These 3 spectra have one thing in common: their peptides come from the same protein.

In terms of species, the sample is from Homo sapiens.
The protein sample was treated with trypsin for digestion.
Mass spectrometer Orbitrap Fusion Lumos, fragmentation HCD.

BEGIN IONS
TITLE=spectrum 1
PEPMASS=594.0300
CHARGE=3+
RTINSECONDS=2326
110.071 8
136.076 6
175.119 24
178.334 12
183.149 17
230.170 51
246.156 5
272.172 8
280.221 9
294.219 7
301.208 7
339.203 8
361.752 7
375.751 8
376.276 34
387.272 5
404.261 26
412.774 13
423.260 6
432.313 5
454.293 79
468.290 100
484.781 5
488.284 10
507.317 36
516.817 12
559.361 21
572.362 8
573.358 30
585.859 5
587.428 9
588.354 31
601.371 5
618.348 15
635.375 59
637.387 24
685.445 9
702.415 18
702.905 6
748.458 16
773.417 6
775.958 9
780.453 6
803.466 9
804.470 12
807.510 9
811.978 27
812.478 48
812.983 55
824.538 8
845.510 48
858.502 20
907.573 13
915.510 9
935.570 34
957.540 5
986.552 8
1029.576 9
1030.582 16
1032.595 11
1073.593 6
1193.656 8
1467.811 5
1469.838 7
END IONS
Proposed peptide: (+229.16)-K(+229.16)YGQPIQMK(+229.16)
Reliability: 99%
Marked peaks: 376.28 y(1) | 507.32 y(2) | 635.38 y(3) | 748.46 y(4) | 845.51 y(5) | 423.26 y(5)^2 | 1193.66 y(8) | 587.43 b(1) | 294.22 b(1)^2 | 375.75 b(2)^2 | 807.51 b(3) | 404.26 b(3)^2 | 935.57 b(4) | 468.29 b(4)^2 | 516.82 b(5)^2 | 573.36 b(6)^2 | 637.39 b(7)^2 | 702.91 b(8)^2 | 618.35 y(3)-17 | 907.57 a(4) | 588.35 parent-17^3 | 339.20 int QPI | 136.08 imm Y | 230.17 cleaved tag

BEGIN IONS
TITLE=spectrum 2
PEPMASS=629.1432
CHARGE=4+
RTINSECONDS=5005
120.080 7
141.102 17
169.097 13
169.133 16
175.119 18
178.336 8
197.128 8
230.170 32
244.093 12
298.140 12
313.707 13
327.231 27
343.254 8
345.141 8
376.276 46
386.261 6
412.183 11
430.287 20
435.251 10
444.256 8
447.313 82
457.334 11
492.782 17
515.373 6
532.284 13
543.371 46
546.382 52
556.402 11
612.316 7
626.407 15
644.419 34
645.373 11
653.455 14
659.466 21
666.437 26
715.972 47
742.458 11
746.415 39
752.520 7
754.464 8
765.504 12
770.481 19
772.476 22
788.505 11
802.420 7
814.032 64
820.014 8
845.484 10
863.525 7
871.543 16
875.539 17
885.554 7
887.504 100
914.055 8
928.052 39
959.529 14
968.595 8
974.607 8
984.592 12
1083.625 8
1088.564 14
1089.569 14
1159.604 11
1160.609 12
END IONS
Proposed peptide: (+229.16)-LSLTQDPVVK(+229.16)VSEIVAK(+229.16)
Reliability: 99%
Marked peaks: 376.28 y(1) | 447.31 y(2) | 546.38 y(3) | 659.47 y(4) | 788.51 y(5) | 875.54 y(6) | 974.61 y(7) | 666.44 y(8)^2 | 715.97 y(9)^2 | 765.50 y(10)^2 | 814.03 y(11)^2 | 871.54 y(12)^2 | 343.25 b(1) | 430.29 b(2) | 543.37 b(3) | 644.42 b(4) | 772.48 b(5) | 887.50 b(6) | 1083.63 b(8) | 770.48 b(10)^2 | 820.01 b(11)^2 | 863.53 b(12)^2 | 928.05 b(13)^2 | 984.59 b(14)^2 | 626.41 b(4)-18 | 754.46 b(5)-18 | 515.37 a(3) | 169.13 int PV-28 | 197.13 int PV | 244.09 int QD | 345.14 int TQD | 457.33 int VK(+229.16) | 556.40 int VVK(+229.16) | 653.46 int PVVK(+229.16) | 752.52 int PVVK(+229.16)V | 230.17 cleaved tag

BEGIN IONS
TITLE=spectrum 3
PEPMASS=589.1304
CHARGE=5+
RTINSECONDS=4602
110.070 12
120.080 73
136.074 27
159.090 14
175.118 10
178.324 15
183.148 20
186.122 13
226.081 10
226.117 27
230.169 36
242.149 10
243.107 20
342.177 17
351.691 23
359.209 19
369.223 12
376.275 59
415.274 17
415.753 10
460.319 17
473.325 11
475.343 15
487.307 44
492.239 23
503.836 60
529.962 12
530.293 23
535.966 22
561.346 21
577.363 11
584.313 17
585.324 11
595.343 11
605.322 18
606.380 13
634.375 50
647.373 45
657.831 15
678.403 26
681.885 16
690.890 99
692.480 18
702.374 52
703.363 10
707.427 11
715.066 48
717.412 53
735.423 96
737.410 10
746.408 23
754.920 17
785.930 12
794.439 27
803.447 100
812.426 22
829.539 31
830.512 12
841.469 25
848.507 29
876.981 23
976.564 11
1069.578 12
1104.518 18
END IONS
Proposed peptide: (+229.16)-IGSFTIQNVFPQSDGDSSK(+229.16)VK(+229.16)
Reliability: 99%
Marked peaks: 376.28 y(1) | 475.34 y(2) | 460.32 y(4)^2 | 503.84 y(5)^2 | 561.35 y(6)^2 | 647.37 y(8)^2 | 690.89 y(9)^2 | 754.92 y(10)^2 | 803.45 y(11)^2 | 535.97 y(11)^3 | 876.98 y(12)^2 | 487.31 b(3) | 634.38 b(4) | 735.42 b(5) | 848.51 b(6) | 976.56 b(7) | 681.89 y(9)-18^2 | 746.41 y(10)-17^2 | 794.44 y(11)-18^2 | 717.41 b(5)-18 | 606.38 a(4) | 707.43 a(5) | 226.12 int PQ | 242.15 int IQ | 243.11 int QN | 342.18 int QNV | 120.08 imm F | 230.17 cleaved tag

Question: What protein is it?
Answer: Heat shock 70 kDa protein 4L (HSPA4L, O95757).

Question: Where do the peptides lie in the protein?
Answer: IGSFTIQNVFPQSDGDSSKVK (459-479), KYGQPIQMK (683-691), LSLTQDPVVKVSEIVAK (758-774).

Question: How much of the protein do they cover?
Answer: The covered part amounts to 47 of 839 residues (6%).